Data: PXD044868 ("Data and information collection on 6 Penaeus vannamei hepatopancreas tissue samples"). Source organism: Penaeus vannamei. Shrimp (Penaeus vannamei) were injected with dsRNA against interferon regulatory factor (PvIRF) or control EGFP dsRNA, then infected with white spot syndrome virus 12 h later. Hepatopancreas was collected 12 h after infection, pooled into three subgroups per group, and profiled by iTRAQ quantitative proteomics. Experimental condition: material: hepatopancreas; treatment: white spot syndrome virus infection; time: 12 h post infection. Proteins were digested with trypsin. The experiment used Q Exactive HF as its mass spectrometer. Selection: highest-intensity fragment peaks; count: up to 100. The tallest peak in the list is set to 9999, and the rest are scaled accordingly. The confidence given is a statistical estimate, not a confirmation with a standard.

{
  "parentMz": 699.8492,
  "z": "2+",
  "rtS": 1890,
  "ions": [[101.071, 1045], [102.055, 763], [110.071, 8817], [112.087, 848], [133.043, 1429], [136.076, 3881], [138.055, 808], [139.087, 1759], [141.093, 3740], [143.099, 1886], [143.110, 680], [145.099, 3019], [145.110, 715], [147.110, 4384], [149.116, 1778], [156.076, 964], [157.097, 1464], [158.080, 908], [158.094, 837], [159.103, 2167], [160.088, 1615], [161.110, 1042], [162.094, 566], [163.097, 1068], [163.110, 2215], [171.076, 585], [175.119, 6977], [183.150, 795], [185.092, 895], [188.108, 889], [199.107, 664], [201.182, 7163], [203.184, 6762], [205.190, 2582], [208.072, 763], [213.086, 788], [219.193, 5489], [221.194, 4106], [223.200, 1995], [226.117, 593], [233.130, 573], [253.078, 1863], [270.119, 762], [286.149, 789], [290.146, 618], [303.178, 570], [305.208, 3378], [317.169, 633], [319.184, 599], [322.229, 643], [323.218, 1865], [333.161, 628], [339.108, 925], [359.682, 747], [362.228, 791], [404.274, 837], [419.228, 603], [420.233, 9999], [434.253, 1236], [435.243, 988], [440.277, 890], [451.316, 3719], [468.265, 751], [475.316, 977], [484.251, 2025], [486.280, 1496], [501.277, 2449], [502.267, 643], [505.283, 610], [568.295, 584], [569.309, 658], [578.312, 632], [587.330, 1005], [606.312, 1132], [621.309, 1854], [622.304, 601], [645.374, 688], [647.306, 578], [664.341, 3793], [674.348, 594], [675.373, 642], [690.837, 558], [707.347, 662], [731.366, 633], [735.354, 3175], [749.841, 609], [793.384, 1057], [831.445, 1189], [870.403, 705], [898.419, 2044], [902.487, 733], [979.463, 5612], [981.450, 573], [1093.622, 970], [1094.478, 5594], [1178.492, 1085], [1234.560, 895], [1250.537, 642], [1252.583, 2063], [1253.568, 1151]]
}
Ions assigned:
- y1, 175.119
- y2, 303.178
- y4, 501.277
- y5, 664.341
- y6, 793.384
- y7, 979.463
- b2, 606.312
- b3, 735.354
- b4, 898.419
- y1-17, 158.094
- y2-17, 286.149
- y4-17, 484.251
- prec-18(2+), 690.837
- immonium Q, 101.071
- immonium E, 102.055
- immonium R-17, 112.087
- immonium Y, 136.076
ID: [+304.2054]-DWEYPTQR
ID confidence: 0.99
Lower-ranked matches: none close
Modifications: an iTRAQ 8-plex tag on the N-terminus
Monoisotopic mass: 1397.6882 Da
Intensity explained: 21%
Bonds covered: 6 of 7
Neutral mass: 1397.684 Da
Residues whose order the peaks leave open: P5-T6